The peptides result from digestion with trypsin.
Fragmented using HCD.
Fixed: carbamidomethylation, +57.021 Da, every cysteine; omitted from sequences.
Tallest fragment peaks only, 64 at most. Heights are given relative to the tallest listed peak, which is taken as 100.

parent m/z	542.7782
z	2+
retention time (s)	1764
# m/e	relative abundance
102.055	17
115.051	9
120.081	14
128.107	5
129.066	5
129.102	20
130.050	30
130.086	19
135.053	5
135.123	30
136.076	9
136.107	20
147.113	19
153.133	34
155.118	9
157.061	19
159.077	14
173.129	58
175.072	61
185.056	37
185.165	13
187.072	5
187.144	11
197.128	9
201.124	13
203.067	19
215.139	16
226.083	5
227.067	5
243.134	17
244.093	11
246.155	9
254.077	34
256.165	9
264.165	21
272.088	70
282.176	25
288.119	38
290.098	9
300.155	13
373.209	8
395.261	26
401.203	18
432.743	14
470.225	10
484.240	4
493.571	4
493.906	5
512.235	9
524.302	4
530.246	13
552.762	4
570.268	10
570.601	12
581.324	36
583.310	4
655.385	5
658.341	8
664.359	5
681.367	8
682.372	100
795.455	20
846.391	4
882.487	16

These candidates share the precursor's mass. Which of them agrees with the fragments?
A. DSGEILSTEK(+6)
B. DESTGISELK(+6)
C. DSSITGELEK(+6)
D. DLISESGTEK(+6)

It is C, DSSITGELEK(+6). How many b and y ions does each candidate match? 4 for A, 2 for B, 10 for C and 2 for D.

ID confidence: confident
Peak annotations:
y1 +K(+6) 153.133
y2 +E 282.176
y3 +L 395.261
y4 +E 524.302
y5 +G 581.324
y6 +T 682.372
y7 +I 795.455
y8 +S 882.487
b2 +DS 203.067
b3 +S 290.098
y1-H2O 135.123
y1-NH3 136.107
y2-H2O 264.165
y6-H2O 664.359
y8-H2O^2 432.743
b2-H2O 185.056
b3-H2O 272.088
a2 175.072
TG internal 159.077
SI-CO internal 173.129
GE internal 187.072
IT-CO internal 187.144
IT-H2O internal 197.128
SI internal 201.124
IT internal 215.139
EL internal 243.134
TGE internal 288.119
GEL internal 300.155
ITGE internal 401.203
Imm-E 102.055